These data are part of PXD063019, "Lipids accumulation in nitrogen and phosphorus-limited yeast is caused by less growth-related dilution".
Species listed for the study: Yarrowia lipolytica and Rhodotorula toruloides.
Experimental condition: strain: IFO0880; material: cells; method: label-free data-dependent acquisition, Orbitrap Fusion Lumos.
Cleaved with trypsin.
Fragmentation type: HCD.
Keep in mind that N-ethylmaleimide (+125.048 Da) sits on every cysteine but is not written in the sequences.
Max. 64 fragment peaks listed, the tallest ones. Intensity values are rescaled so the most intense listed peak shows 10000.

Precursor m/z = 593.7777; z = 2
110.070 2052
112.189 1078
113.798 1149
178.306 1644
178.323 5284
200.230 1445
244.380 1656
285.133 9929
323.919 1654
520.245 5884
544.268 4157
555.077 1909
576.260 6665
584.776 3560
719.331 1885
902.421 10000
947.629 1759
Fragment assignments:
544.27	y(6)
902.42	y(10)
520.25	y(11)^2+ +H
285.13	b(2) +FH
584.78	precursor-H2O^2+
110.07	immonium H
Call: FHGEATPGEGGK
ID confidence: fairly confident
Lower-ranked matches: -
Modified residues: none
Chemical formula: C51H75N15O18
Error: -0.5 ppm
Bond coverage: 3 of 11
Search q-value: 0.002
Neutral mass: 1185.541 Da
Residues the ladder does not order: G3-T6, P7-K12